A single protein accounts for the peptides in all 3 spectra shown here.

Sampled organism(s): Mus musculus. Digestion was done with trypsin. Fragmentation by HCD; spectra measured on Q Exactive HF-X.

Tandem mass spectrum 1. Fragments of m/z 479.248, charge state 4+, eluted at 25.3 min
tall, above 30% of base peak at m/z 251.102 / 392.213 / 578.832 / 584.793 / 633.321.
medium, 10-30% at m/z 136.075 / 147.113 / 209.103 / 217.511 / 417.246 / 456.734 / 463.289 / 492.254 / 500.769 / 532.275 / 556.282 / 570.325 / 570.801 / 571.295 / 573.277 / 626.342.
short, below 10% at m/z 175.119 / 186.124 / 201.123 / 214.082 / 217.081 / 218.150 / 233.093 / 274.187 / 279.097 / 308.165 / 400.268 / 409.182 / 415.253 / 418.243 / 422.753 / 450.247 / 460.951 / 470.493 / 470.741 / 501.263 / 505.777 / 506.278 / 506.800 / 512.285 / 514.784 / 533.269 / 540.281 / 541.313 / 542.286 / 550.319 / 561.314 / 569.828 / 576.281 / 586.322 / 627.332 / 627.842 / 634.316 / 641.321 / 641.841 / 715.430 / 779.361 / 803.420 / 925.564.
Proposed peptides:
  RRQVQDEAQGLTDAQAK (0.90)
Identified fragments: 584.793 is b10^2; 392.213 is b6^2; 633.321 is y6; 492.254 is b8^2; 556.282 is b9^2; 456.734 is b7^2; 532.275 is y5; 417.246 is y4; 147.113 is y1; 576.281 is b10-NH3^2; 218.150 is y2; 201.123 is y2-NH3; 803.420 is y8

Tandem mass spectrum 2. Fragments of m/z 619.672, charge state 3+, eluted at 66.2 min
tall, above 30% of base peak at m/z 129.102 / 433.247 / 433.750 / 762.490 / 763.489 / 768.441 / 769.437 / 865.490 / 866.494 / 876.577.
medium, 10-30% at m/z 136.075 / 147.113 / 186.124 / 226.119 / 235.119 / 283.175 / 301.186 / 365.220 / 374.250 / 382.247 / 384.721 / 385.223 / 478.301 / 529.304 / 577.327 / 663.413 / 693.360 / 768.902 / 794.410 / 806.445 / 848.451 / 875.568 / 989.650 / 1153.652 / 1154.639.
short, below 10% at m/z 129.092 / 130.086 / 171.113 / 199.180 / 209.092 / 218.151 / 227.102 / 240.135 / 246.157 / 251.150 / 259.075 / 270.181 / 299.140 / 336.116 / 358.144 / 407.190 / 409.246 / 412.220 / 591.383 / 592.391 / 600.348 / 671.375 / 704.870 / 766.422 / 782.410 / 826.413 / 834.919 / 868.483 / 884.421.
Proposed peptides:
  LGVYDGVPHLIFGDARK (0.99)
Identified fragments: 129.102 is y1-H2O; 433.247 is b4; 577.327 is y10^2; 136.075 is imm Y; 1153.652 is y10; 374.250 is y3; 794.410 is y14^2; 806.445 is y7; 693.360 is y6; 768.902 is b15-H2O^2; 147.113 is y1; 171.113 is b2; 130.086 is y1-NH3; 270.181 is b3

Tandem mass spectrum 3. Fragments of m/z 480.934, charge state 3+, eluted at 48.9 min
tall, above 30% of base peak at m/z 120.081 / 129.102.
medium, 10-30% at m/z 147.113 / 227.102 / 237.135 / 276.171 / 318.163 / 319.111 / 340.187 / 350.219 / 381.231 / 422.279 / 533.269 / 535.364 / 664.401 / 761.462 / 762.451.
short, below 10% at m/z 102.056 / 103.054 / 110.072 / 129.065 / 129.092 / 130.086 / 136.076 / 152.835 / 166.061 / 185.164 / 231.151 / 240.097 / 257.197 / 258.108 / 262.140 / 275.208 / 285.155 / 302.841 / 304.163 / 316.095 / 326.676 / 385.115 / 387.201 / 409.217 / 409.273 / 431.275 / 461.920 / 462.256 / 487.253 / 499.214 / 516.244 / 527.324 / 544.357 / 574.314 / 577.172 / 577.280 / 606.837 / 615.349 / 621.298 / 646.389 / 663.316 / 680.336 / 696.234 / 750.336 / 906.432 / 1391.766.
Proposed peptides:
  FKEQFPEIFKK (0.99)
Identified fragments: 120.081 is imm F; 129.102 is y1-H2O; 761.462 is y6; 147.113 is y1; 276.171 is b2; 535.364 is y4; 227.102 is internal PE; 422.279 is y3; 381.231 is y6^2; 340.187 is internal PEI; 533.269 is b4; 664.401 is y5; 130.086 is y1-NH3; 258.108 is internal EQ; 240.097 is internal EQ-H2O; 275.208 is y2; 680.336 is b5; 487.253 is internal FPEI; 516.244 is b4-NH3; 102.056 is imm E; 646.389 is y5-H2O; 615.349 is internal PEIFK; 906.432 is b7; 663.316 is b5-NH3; 574.314 is y9-H2O^2; 387.201 is b3-H2O; 257.197 is y2-H2O

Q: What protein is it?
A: MCG1035416 (mCG_1035416, A0ABJ3HKR0).

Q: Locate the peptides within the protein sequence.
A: RRQVQDEAQGLTDAQAK (15-31), FKEQFPEIFKK (140-150), LGVYDGVPHLIFGDARK (225-241).

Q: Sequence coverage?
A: 13% coverage, from 45 of 340 residues.